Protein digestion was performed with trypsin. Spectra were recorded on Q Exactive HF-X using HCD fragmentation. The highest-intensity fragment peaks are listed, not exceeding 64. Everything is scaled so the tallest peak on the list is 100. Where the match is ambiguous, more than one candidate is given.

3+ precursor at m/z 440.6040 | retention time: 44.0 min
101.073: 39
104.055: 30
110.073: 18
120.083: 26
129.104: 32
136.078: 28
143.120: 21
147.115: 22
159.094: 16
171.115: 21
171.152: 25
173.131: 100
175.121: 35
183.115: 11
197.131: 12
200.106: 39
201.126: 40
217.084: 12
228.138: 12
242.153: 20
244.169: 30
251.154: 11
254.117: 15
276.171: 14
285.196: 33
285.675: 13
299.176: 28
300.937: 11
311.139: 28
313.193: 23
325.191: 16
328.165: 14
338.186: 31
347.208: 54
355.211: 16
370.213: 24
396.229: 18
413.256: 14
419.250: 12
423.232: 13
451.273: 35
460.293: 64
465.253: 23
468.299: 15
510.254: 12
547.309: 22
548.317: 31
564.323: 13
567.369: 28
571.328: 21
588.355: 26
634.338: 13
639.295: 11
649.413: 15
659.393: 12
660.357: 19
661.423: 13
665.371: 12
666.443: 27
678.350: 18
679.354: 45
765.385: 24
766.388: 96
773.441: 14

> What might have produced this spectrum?
  VTHIPLAQLATR 99%

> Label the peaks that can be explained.
101.073: Imm-Q | 110.073: Imm-H | 173.131: a2+ | 175.121: y1+ | 183.115: b2-H2O+ | 201.126: b2+ | 276.171: y2+ | 285.675: y5-H2O++ | 313.193: int LAQ | 338.186: b3+ | 347.208: y3+ | 451.273: b4+ | 460.293: y4+ | 571.328: y5-NH3+ | 588.355: y5+ | 659.393: y6+

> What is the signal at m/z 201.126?
Ion: b2+. m/z: 201.126. Corresponds to the first 2 residues (VT), charge 1+.